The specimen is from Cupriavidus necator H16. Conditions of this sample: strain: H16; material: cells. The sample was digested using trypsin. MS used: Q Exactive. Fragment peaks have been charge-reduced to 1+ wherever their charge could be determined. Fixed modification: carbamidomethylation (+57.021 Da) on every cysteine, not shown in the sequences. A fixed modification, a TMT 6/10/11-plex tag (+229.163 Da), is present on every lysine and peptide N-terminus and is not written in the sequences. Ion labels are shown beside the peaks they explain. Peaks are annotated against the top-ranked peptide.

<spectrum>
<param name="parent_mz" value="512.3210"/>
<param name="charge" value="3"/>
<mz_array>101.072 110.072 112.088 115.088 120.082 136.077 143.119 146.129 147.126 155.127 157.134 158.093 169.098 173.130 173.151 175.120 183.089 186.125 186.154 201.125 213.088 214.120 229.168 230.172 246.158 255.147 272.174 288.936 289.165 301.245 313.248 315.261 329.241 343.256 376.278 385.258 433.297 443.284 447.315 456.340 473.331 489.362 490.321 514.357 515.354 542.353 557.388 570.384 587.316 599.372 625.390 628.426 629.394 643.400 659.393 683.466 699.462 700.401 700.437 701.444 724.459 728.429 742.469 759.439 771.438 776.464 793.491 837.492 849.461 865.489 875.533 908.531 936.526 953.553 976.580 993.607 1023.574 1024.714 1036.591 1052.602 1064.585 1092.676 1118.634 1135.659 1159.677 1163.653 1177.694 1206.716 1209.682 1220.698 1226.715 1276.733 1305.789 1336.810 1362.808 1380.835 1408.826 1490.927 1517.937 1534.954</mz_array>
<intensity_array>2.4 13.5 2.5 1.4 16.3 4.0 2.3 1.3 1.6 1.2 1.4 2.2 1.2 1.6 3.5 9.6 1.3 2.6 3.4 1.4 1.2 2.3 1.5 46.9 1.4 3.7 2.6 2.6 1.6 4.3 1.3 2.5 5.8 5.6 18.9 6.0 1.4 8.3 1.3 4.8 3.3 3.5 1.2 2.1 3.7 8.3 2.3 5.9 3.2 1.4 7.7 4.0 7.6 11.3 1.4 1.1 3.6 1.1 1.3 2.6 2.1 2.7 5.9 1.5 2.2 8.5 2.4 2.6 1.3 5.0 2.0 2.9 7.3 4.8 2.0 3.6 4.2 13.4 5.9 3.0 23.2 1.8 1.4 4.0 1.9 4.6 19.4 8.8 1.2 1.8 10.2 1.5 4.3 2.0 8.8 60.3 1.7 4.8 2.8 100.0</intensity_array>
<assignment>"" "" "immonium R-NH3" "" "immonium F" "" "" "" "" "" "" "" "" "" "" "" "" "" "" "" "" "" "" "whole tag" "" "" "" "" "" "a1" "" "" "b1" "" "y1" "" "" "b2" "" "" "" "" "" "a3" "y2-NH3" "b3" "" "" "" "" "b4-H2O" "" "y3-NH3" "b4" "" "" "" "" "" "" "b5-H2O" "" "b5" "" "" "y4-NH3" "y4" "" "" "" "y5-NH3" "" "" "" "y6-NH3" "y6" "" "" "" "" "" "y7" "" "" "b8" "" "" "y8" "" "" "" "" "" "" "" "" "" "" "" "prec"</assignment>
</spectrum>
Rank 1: VNVTVFNRK
Posterior probability: 0.99
Modified residues: only the fixed ones | Elemental formula: C64[13C]8H121N17[15N]2O17 | Protein match: BON domain-containing protein (H16_A3577, Q0K5T6) | Protein positions: 93-101 | Precursor neutral mass: 1533.941 Da | Order not shown by the fragments: F6-R8